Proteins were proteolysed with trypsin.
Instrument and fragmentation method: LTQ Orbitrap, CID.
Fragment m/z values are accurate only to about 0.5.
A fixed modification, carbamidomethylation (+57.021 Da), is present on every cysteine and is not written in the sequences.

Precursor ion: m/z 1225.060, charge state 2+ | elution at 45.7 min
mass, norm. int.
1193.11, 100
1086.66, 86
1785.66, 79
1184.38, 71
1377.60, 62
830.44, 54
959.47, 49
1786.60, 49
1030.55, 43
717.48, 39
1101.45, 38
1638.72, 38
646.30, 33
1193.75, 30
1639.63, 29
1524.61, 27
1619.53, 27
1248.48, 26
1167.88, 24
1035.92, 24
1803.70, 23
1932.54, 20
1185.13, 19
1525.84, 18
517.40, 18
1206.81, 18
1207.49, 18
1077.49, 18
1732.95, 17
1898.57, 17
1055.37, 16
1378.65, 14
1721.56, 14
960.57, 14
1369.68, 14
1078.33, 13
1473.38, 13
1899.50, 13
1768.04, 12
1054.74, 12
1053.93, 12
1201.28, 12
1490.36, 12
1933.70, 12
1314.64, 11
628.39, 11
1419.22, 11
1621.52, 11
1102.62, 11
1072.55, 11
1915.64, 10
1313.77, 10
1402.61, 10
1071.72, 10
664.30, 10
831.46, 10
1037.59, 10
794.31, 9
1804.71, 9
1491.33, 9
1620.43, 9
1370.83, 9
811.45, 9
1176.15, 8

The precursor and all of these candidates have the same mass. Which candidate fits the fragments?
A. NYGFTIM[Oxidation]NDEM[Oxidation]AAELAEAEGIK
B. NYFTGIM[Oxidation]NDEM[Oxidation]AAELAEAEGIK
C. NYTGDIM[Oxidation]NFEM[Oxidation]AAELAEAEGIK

Answer: C (NYTGDIM[Oxidation]NFEM[Oxidation]AAELAEAEGIK). Matched b and y ions by option: 19 for A, 19 for B and 26 for C.

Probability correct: 90%
Peak identities:
y20(2+)	1086.66
y16	1785.66
b10-NH3	1184.38
y13	1377.60
y8	830.44
y9	959.47
y16+i	1786.60
y10	1030.55
y7	717.48
y11	1101.45
y15	1638.72
y6	646.30
y15+i	1639.63
y14	1524.61
b14	1619.53
y12	1248.48
y21(2+)	1167.88
y19(2+)	1035.92
b16	1803.70
y5	517.40
b9-NH3	1055.37
y13+i	1378.65
y9+i	960.57
b13-NH3	1473.38
b10	1201.28
b13	1490.36
y11+i	1102.62
b9	1072.55
b17-NH3	1915.64
b12-NH3	1402.61
b6	664.30
y8+i	831.46
b7-NH3	794.31
b16+i	1804.71
b13+i	1491.33
b14+i	1620.43
b7	811.45